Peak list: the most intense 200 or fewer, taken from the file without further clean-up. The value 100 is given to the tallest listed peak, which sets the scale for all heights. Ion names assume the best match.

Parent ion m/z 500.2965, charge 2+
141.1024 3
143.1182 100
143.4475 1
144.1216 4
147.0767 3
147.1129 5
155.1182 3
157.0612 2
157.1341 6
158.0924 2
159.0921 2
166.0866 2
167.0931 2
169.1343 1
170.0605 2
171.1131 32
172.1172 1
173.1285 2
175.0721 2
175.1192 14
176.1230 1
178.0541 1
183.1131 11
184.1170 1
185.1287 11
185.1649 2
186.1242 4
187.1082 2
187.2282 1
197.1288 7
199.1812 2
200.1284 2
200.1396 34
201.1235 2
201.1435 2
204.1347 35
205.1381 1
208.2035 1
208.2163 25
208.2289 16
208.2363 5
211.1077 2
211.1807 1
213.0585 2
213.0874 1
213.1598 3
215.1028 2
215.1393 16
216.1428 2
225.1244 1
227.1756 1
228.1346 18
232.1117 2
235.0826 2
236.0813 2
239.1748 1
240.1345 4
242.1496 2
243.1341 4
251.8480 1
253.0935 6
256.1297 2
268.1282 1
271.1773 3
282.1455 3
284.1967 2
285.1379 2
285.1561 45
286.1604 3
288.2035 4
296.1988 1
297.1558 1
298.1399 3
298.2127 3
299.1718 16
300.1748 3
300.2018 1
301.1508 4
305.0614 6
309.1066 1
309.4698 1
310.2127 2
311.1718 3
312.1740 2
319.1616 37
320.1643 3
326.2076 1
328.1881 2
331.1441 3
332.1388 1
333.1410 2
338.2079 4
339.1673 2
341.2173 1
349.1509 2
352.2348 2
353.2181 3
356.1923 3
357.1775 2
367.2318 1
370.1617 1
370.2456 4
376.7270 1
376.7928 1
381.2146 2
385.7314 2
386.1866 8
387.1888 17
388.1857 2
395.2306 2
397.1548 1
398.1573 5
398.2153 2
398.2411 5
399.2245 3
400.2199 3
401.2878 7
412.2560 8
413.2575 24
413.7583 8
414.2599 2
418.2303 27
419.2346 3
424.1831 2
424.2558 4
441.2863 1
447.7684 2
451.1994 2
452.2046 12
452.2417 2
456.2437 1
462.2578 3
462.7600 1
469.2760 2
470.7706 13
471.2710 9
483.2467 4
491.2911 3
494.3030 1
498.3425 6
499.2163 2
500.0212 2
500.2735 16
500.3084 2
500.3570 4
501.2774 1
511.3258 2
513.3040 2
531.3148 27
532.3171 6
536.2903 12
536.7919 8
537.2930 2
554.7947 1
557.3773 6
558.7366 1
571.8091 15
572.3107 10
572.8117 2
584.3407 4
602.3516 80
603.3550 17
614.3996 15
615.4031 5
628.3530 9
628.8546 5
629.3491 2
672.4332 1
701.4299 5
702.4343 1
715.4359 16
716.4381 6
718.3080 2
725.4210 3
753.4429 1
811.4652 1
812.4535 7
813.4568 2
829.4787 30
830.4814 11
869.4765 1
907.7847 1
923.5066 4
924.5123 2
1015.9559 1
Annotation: {"147.1129": "y1", "204.1347": "y2", "319.1616": "y3", "418.2303": "y4", "531.3148": "y5", "602.3516": "y6", "715.4359": "y7", "829.4787": "y8", "171.1131": "b2", "285.1561": "b3", "398.2411": "b4", "469.2760": "b5", "186.1242": "y2-H2O", "187.1082": "y2-NH3", "301.1508": "y3-H2O", "400.2199": "y4-H2O", "812.4535": "y8-NH3", "268.1282": "b3-NH3", "381.2146": "b4-NH3", "143.1182": "a2", "370.2456": "a4", "491.2911": "precursor-H2O(2+)", "157.1341": "internal-IA-CO", "185.1287": "internal-IA", "185.1649": "internal-LV-CO", "200.1396": "internal-IN-CO", "213.1598": "internal-LV", "215.1028": "internal-VN[Deamidated]", "228.1346": "internal-IN", "284.1967": "internal-ALV", "298.2127": "internal-IAL", "299.1718": "internal-NIA", "328.1881": "internal-LVN[Deamidated]", "341.2173": "internal-INI", "399.2245": "internal-ALVN[Deamidated]", "412.2560": "internal-INIA", "144.1216": "a2 iso1", "172.1172": "b2 iso1", "201.1435": "internal-IN-CO iso1", "205.1381": "y2 iso1", "286.1604": "b3 iso1", "300.1748": "internal-NIA iso1", "320.1643": "y3 iso1", "419.2346": "y4 iso1", "532.3171": "y5 iso1", "603.3550": "y6 iso1", "716.4381": "y7 iso1", "813.4568": "y8-NH3 iso1", "830.4814": "y8 iso1"}
ID: GINIALVN[Deamidated]GK
Probability: 99%
Molecular formula: C44H78N12O14; Monoisotopic mass: 998.5760 Da; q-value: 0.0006; Organism: Mus musculus

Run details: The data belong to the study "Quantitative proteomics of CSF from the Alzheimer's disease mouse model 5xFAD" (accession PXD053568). Sample organism: Mus musculus. 5 µL CSF digested with LysC/trypsin in ammonium bicarbonate with deoxycholate, reduced and alkylated, STAGE-tip C18 desalting; EASY-nLC 1000, 120 min gradient, Q Exactive HF, DDA and DIA; label-free quantification. Sample details: material: cerebrospinal fluid. Digestion: trypsin. Which instrument and fragmentation? Q Exactive HF and HCD.